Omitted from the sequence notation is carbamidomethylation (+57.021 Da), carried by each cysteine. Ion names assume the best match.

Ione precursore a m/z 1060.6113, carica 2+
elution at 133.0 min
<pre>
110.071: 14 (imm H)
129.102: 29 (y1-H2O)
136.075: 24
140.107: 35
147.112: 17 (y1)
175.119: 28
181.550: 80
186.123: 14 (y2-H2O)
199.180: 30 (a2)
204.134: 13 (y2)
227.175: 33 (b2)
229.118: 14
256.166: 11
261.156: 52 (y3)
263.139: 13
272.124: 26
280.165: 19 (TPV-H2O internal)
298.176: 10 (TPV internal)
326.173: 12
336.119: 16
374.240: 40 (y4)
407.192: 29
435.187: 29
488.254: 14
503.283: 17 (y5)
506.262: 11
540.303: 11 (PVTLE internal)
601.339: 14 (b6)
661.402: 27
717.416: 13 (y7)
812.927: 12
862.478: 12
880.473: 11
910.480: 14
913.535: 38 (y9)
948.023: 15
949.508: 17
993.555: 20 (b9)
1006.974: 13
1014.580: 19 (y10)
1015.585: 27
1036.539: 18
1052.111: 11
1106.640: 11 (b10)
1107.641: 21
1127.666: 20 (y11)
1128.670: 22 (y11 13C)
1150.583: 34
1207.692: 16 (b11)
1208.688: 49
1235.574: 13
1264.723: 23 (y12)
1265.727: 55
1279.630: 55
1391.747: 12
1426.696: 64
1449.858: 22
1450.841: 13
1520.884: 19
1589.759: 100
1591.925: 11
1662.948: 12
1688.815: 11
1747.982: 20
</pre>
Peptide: IIMTAAAK(prop)HLTPVTLELGGK
Est. probability: 0.90
Other possibilities: nothing close
PTMs: propionylation on K8
Elemental formula: C96H166N24O27S
Theoretical neutral mass: 2119.2075 Da
Precursor error: +0.3 ppm
Share of listed intensity explained: 33%
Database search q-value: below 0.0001
Protein match: Aldehyde dehydrogenase, dimeric NADP-preferring (ALDH3A1, P30838)
Neutral mass: 2119.208 Da
Stretches of unproven order: M3-A6, A7-K8, P12-V13, T14-L15

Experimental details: The study's record names Escherichia coli and Homo sapiens. Sample conditions: strain: A549; material: cells; treatment: 4% formaldehyde fixation; dose: 1 mM labeling reagent; time: 30 min labeling; medium: Ham's F-12K with 10% FBS. Cleaved with trypsin. Precursors were fragmented using HCD; instrument: Orbitrap Eclipse.